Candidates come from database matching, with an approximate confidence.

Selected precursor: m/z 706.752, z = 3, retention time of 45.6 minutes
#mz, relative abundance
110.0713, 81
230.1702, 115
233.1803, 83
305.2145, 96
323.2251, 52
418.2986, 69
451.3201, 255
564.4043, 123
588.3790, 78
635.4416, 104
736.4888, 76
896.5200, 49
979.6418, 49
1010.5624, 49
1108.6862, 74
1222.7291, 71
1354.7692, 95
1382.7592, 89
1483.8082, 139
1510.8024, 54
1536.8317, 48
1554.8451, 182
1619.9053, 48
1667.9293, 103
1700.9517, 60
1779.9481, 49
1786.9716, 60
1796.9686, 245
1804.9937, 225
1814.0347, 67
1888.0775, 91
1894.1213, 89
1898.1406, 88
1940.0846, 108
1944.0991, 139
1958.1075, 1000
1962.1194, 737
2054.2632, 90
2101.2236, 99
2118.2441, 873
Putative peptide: (tmtpro)-LK(tmtpro)EENC(cam)TALK(tmtpro) (0.99)
PTMs: a TMTpro tag on the N-terminus, a TMTpro tag on K2, carbamidomethylation on C6 and a TMTpro tag on K10 | Chemical formula: C74[13C]21H163N17[15N]6O27S | Explained intensity: 42% | Backbone bonds with an ion: 8 of 9 | Source protein: Golgin B1 (Golgb1, G3V6A8) | Protein's organism: Rattus norvegicus | Precursor neutral mass: 2117.234 Da
Fragment matches: cleaved tag at 305.2145, b1+ at 418.2986, y1+ at 451.3201, y2+ at 564.4043, y3+ at 635.4416, y4+ at 736.4888, y5+ at 896.5200, b3+ at 979.6418, y6+ at 1010.5624, b4+ at 1108.6862, b5+ at 1222.7291, a6+ at 1354.7692, b6+ at 1382.7592, b7+ at 1483.8082, b8-H2O+ at 1536.8317, b8+ at 1554.8451, b9+ at 1667.9293, y9+ at 1700.9517, parent+ at 2118.2441

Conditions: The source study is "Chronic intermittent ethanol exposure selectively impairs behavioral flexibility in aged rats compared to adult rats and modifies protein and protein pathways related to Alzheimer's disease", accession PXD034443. Source organism: Rattus norvegicus. Conditions of this sample: material: hippocampus; time: aged (70 weeks old at start); tmt mix: ethanol gavage and water gavage rats; fraction: 9. Proteins were proteolysed with trypsin. Spectra were acquired on Q Exactive HF.